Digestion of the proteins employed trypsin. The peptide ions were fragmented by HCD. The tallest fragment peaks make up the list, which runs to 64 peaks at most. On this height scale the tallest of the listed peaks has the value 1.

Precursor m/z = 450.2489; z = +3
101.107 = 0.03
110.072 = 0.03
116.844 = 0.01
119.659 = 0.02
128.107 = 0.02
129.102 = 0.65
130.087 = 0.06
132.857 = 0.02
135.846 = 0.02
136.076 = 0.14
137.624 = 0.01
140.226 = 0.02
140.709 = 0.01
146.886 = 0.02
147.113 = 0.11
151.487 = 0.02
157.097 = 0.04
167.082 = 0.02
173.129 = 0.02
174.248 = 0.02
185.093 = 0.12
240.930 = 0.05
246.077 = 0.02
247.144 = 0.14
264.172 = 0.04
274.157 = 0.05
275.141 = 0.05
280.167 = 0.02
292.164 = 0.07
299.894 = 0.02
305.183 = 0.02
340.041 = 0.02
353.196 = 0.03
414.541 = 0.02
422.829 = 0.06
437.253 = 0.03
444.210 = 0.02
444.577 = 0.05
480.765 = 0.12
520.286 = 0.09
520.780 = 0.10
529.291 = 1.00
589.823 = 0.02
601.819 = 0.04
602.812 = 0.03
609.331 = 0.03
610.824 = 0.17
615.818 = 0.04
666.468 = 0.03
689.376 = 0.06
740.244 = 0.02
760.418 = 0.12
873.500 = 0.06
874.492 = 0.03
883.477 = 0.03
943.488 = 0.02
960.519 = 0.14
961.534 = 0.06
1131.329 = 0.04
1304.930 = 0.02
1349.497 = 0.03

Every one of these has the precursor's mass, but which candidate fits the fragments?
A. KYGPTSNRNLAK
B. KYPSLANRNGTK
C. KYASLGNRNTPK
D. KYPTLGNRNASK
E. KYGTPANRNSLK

KYPSLANRNGTK, labeled B.

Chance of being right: 99%
Peak annotations: 147.113 -> y1, 305.183 -> y3, 689.376 -> y6, 760.418 -> y7, 873.500 -> y8, 437.253 -> y8 2+, 960.519 -> y9, 480.765 -> y9 2+, 529.291 -> y10 2+, 353.196 -> y10 3+, 610.824 -> y11 2+, 292.164 -> b2, 601.819 -> b11 2+, 129.102 -> y1-H2O, 130.087 -> y1-NH3, 943.488 -> y9-NH3, 520.286 -> y10-H2O 2+, 520.780 -> y10-NH3 2+, 274.157 -> b2-H2O, 275.141 -> b2-NH3, 101.107 -> a1, 264.172 -> a2, 444.577 -> parent-NH3 3+, 157.097 -> internal PS-CO, 167.082 -> internal PS-H2O, 185.093 -> internal PS, 136.076 -> immonium Y